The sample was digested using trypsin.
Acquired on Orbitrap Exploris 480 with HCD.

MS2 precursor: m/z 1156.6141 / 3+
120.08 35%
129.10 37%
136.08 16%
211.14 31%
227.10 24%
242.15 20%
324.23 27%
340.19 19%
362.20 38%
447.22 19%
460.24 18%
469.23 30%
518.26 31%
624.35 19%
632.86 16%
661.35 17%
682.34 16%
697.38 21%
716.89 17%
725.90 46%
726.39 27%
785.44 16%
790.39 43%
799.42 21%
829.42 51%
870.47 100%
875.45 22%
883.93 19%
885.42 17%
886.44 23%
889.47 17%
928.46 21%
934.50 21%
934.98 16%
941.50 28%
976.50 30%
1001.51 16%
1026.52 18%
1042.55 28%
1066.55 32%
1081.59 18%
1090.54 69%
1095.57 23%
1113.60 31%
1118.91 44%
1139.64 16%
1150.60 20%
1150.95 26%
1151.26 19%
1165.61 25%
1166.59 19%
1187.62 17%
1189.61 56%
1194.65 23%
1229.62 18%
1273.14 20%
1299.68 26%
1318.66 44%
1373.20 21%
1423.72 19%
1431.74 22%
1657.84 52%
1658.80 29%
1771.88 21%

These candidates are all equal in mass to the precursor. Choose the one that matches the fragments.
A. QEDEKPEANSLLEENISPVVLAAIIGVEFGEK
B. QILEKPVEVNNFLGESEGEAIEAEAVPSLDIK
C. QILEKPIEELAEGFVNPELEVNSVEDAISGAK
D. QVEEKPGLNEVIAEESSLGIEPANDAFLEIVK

C.

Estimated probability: 90%
Peak assignments:
* 362.20 = y4
* 661.35 = y7
* 790.39 = y8
* 889.47 = y9
* 976.50 = y10
* 1090.54 = y11
* 1189.61 = y12
* 1318.66 = y13
* 1431.74 = y14
* 1657.84 = y16
* 829.42 = y16²⁺
* 1771.88 = y17
* 886.44 = y17²⁺
* 242.15 = b2
* 632.86 = b11²⁺
* 697.38 = b12²⁺
* 725.90 = b13²⁺
* 799.42 = b14²⁺
* 129.10 = y1-H2O
* 624.35 = b11-NH3²⁺
* 716.89 = b13-H2O²⁺
* 1150.60 = p-H2O³⁺
* 211.14 = int. PI
* 227.10 = int. PE
* 340.19 = int. PIE
* 469.23 = int. PIEE
* 120.08 = imm F